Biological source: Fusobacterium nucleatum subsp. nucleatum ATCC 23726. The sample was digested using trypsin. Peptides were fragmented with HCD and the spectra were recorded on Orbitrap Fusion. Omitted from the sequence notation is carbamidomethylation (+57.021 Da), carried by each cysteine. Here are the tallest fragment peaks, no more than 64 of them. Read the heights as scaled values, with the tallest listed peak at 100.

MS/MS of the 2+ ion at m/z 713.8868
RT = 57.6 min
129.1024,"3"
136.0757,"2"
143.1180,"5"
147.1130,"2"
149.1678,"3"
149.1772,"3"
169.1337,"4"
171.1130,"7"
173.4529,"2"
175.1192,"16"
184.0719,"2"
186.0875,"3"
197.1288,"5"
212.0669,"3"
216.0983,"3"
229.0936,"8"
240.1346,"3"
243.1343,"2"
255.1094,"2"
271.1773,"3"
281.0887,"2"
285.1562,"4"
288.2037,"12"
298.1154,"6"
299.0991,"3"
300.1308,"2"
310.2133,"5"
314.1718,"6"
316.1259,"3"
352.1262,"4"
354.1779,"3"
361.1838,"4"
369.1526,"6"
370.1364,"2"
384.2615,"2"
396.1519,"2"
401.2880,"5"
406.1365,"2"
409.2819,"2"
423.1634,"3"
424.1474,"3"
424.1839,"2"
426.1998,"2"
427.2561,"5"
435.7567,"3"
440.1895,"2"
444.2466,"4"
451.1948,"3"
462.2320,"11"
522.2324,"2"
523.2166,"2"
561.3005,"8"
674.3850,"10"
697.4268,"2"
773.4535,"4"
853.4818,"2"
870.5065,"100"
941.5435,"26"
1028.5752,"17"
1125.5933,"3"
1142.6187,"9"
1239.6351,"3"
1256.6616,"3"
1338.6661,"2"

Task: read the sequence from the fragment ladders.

With m/z 713.8868 and charge 2+, the precursor has a neutral mass of 1425.759 Da.

The y ladder begins at 19.018 (water plus a proton) and is read from the C-terminus:
y1 175.1192: +156.1014 = R
y? 361.1838: +186.0646 = a gap, perhaps W, or A + D, or E + G
y? 462.2320: +101.0482 = T
y? 561.3005: +99.0685 = V
y? 674.3850: +113.0845 = L/I
y? 773.4535: +99.0685 = V
y? 870.5065: +97.0530 = P
y? 941.5435: +71.0370 = A
y? 1028.5752: +87.0317 = S
y? 1142.6187: +114.0435 = N
y? 1256.6616: +114.0429 = N
From the last y ion up to MH+: 170.10 = a gap, perhaps A + V, or G + L/I

b ladder as read from the N-terminus, with a proton (1.007) as the base:
b2 171.1130: +170.1057 = a gap, perhaps A + V, or G + L/I
b3 285.1562: +114.0432 = N

These singly charged ions give only part of the sequence: {170.1057}NNSAPVLVT{186.0646}R. Any L could be I.

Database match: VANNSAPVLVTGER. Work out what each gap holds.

170.1057 Da is VA, whose residues add up to 170.106.
186.0646 Da is GE, whose residues add up to 186.064.
Calculated mass 1425.758 Da; observed 1425.759 Da.

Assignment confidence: 99%
What each peak is: y8 870.5065 | y9 941.5435 | y10 1028.5752 | y1 175.1192 | y4 462.2320 | y6 674.3850 | y11 1142.6187 | internal-NN 229.0936 | y5 561.3005 | b2 171.1130 | internal-NNS-H2O 298.1154 | a2 143.1180 | internal-PVL 310.2133 | internal-PV 197.1288 | y3 361.1838 | y7 773.4535 | internal-PV-CO 169.1337 | b3 285.1562 | y8++ 435.7567 | y12 1256.6616 | internal-AN 186.0875 | internal-NNS 316.1259 | y12-NH3 1239.6351 | y11-NH3 1125.5933 | y8-NH3 853.4818 | internal-PVLV 409.2819 | internal-ANN 300.1308